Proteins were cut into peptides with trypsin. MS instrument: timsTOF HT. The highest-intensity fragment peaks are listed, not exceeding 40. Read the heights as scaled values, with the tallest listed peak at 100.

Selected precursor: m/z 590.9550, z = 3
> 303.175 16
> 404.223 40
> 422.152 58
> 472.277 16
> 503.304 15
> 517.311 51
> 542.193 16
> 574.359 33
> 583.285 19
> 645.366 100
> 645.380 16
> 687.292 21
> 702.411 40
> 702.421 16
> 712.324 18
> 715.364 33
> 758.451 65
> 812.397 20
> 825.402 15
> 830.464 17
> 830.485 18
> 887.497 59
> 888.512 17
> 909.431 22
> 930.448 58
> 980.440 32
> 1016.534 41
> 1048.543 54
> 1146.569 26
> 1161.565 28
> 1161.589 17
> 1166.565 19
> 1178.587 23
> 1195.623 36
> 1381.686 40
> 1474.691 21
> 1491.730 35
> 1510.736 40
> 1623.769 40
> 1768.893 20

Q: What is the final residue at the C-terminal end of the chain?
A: Lysine (K).

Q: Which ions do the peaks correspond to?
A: 1048.543 = y9 | 1623.769 = y14 | 1381.686 = y12 | 702.411 = y6 | 1195.623 = y10 | 1491.730 = y13-18 | 574.359 = y5 | 1178.587 = y10-17 | 812.397 = y14(2+) | 830.464 = y7

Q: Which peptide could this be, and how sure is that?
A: FNQDAFSMQQADLKK (99%)
Probable co-eluting peptide: YEELQITAGR [z=2] - 303.175 = y3 | 404.223 = y4 | 517.311 = y5 | 645.366 = y6 | 758.451 = y7 | 887.497 = y8 | 1016.534 = y9